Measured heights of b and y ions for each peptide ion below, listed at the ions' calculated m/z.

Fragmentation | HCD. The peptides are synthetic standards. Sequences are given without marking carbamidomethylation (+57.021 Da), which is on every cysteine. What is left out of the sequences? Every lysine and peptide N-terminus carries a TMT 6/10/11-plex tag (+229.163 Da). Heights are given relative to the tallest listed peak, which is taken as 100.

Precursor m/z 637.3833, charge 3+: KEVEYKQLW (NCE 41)
205.097 21 y1
294.218 15 b1++
318.181 7 y2
358.739 100 b2++
408.273 28 b3++
472.794 84 b4++
554.326 33 b5++
587.428 21 b1
716.471 34 b2
732.955 24 b6++
796.984 16 b7++
803.498 26 y4
815.539 24 b3
944.582 61 b4
966.561 26 y5
1095.604 17 y6
1107.645 24 b5
1194.672 11 y7
1323.715 10 y8

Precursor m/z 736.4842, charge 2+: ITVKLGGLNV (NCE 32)
232.129 8 y2
343.254 49 b1
444.302 15 b2
507.360 36 b5++
535.871 24 b6++
543.370 11 b3
564.381 33 b7++
572.340 4 y6
620.923 76 b8++
677.945 100 b9++
900.628 7 b4
929.598 15 y7
1013.712 2 b5
1028.667 7 y8
1070.734 2 b6
1127.755 2 b7
1129.714 32 y9
1240.839 3 b8

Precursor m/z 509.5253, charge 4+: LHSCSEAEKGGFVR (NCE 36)
175.119 30 y1
240.660 45 b2++
274.187 2 y2
284.176 21 b3++
343.254 45 b1
364.192 13 b4++
407.708 7 b5++
421.256 1 y3
446.782 25 y6++
472.229 10 b6++
478.277 6 y4
480.313 48 b2
490.252 2 y11+++
500.934 3 b9+++
507.747 5 b7++
511.303 29 y7++
519.941 4 b10+++
535.299 18 y5
538.949 3 b11+++
546.822 72 y8++
564.949 3 y13+++
567.345 17 b3
572.269 2 b8++
611.343 41 y9++
620.994 3 b13+++
654.859 100 y10++
727.376 5 b4
734.874 30 y11++
778.390 22 y12++
807.919 2 b11++
814.408 2 b5
943.451 2 b6

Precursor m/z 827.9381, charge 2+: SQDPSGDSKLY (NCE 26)
560.288 100 b3
680.859 11 b9++
737.401 22 b10++
739.455 22 y4
916.421 22 b7
1095.588 67 y8

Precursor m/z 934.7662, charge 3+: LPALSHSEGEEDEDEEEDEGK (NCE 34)
343.254 100 b1
376.276 23 y1
424.763 32 b6++
433.297 74 y2
440.307 3 b2
468.279 53 b7++
511.344 27 b3
532.801 40 b8++
561.311 43 b9++
562.340 72 y3
624.428 52 b4
625.833 60 b10++
677.367 65 y4
690.354 40 b11++
711.460 87 b5
747.867 62 b12++
806.409 55 y5
812.389 27 b13++
848.519 29 b6
869.902 46 b14++
935.452 76 y6
998.945 16 b16++
1063.466 9 b17++
1064.495 32 y7
1089.935 2 y17++
1120.979 7 b18++
1179.521 29 y8
1185.501 3 b19++
1230.522 11 y20++
1250.658 4 b10
1308.564 16 y9
1379.700 2 b11
1423.591 14 y10
1494.727 2 b12
1552.634 8 y11
1738.698 6 y13
1954.772 2 y15

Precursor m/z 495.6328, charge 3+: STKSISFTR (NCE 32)
175.119 79 y1
317.202 5 b1
388.258 11 b3++
431.774 21 b4++
488.316 47 b5++
510.267 11 y4
531.832 100 b6++
534.324 11 y7++
584.848 21 y8++
605.366 95 b7++
623.351 11 y5
655.890 95 b8++
710.383 11 y6

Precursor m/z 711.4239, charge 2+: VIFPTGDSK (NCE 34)
329.239 100 b1
376.276 10 y1
417.232 10 y6++
442.323 94 b2
463.308 76 y2
490.766 4 y7++
578.335 4 y3
589.391 62 b3
635.356 10 y4
686.444 1 b4
736.404 8 y5
787.492 2 b5
833.457 66 y6
844.513 1 b6
959.540 14 b7
980.525 26 y7
1046.572 1 b8
1093.609 18 y8

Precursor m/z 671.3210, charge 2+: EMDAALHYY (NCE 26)
345.145 9 y2
359.213 1 b1
482.203 17 y3
490.253 2 b2
499.252 99 b7++
580.784 45 b8++
595.287 3 y4
605.280 12 b3
676.317 5 b4
737.362 4 y6
747.354 29 b5
860.439 100 b6
997.497 10 b7

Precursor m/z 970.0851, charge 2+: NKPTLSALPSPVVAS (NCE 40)
177.087 2 y2
276.155 2 y3
344.213 6 b1
472.277 4 y5
585.866 100 b7++
642.408 62 b8++
690.934 3 b9++
701.471 25 b2
734.450 11 b10++
798.524 1 b3
899.571 5 b4
1012.656 8 b5
1099.688 17 b6
1170.725 23 b7
1283.809 14 b8
1467.894 2 b10

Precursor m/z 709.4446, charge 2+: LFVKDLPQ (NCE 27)
244.129 30 y2
343.254 10 b1
357.213 8 y3
473.828 5 b4++
490.323 5 b2
531.342 100 b5++
587.884 93 b6++
589.391 4 b3
636.410 15 b7++
829.498 5 y5
928.567 2 y6
1061.676 8 b5
1075.635 10 y7
1174.760 15 b6

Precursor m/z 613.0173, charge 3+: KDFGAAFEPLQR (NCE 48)
175.119 74 y1
257.161 3 y4++
294.218 8 b1++
303.178 12 y2
351.731 100 b2++
416.262 5 y3
425.265 14 b3++
453.776 43 b4++
489.295 76 b5++
513.314 78 y4
524.813 69 b6++
587.428 4 b1
598.347 16 b7++
642.357 4 y5
662.869 6 b8++
702.455 8 b2
789.425 5 y6
849.523 2 b3
860.462 5 y7
906.545 4 b4
931.500 3 y8
977.582 7 b5
988.521 3 y9
1048.619 6 b6
1135.589 9 y10
1250.616 3 y11